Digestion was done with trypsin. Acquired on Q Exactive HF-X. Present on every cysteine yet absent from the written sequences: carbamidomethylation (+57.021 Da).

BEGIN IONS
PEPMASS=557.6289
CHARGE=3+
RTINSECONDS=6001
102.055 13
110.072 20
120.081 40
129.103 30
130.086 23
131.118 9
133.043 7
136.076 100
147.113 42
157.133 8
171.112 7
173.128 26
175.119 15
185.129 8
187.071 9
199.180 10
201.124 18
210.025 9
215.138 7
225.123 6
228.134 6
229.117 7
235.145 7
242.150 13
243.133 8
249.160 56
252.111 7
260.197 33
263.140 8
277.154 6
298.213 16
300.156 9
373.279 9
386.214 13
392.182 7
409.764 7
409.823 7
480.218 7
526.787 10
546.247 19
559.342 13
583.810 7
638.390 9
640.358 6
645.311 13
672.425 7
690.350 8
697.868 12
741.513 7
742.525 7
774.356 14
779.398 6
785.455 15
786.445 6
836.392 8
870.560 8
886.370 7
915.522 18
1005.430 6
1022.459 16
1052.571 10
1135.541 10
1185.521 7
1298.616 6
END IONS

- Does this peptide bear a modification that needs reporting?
  No, none to report.

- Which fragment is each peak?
  147.113 y1
260.197 y2
373.279 y3
559.342 y5
672.425 y6
915.522 y8
1052.571 y9
526.787 y9++
583.810 y10++
640.358 y11++
697.868 y12++
779.398 y13++
277.154 b2
392.182 b3
1298.616 b11
129.103 y1-H2O
130.086 y1-NH3
249.160 a2
171.112 IG internal
187.071 GE internal
201.124 DL-CO internal
215.138 EI-CO internal
225.123 EI-H2O internal
228.134 LN internal
229.117 DL internal
243.133 EI internal
252.111 NH internal
300.156 EIG internal
480.218 DLNH internal
102.055 immonium E
110.072 immonium H
136.076 immonium Y

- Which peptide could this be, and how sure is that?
  LYDLNHNEIGELIK
Conf.: 0.99
Runners-up: none in contention

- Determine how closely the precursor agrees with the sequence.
  Referenced to the computed m/z of 557.6298, the error is -1.6 ppm.